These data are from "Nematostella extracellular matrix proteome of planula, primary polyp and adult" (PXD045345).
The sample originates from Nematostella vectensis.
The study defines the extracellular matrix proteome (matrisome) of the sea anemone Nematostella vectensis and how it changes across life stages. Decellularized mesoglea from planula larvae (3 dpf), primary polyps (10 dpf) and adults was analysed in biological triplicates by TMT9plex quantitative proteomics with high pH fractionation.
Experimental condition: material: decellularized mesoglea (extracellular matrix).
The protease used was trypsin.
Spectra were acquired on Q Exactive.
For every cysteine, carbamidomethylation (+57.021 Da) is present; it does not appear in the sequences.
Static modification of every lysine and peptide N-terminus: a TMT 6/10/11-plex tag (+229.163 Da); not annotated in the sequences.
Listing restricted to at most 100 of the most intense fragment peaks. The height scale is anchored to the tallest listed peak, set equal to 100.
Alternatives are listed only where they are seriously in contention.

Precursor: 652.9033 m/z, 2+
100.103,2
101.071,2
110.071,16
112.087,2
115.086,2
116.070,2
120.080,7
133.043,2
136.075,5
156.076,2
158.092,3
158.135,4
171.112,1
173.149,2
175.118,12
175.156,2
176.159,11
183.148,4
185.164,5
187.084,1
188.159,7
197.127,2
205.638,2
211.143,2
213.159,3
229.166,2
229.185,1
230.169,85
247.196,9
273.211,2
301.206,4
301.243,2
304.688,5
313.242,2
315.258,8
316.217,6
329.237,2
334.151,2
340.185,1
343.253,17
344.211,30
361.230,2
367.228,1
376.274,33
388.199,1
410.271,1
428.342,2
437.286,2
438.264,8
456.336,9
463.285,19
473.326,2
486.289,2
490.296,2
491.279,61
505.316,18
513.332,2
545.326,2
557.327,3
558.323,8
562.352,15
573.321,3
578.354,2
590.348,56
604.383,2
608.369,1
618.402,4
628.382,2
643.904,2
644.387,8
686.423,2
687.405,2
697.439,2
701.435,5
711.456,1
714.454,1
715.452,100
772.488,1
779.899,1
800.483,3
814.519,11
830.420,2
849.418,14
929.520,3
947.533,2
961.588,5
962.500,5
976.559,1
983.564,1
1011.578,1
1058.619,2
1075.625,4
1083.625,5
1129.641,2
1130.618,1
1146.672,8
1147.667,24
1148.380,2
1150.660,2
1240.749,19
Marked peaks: imm F 120.080, internal-PI-CO 183.148, internal-VP 197.127, internal-PI 211.143, whole tag 230.169, a_1+ 316.217, internal-PIE 340.185, b_1+ 344.211, y_1+ 376.274, a_2+ 463.285, b_2+ 491.279, y_2+ 505.316, a_3+ 562.352, b_3-NH3+ 573.321, b_3+ 590.348, y_3+ 618.402, p-NH3++ 644.387, b_4+ 687.405, y_4-H2O+ 697.439, y_4+ 715.452, a_5+ 772.488, b_5+ 800.483, y_5+ 814.519, b_6+ 929.520, y_6+ 961.588
First choice: NFVPIEK (prob. 99%)
Formula: C56[13C]8H103N11[15N]2O15 | Calculated mass: 1303.7906 Da | Mass error: +1.1 ppm | Matched intensity: 61% | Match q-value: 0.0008 | Species: Nematostella vectensis | Neutral mass: 1303.792 Da | Stretches of unproven order: none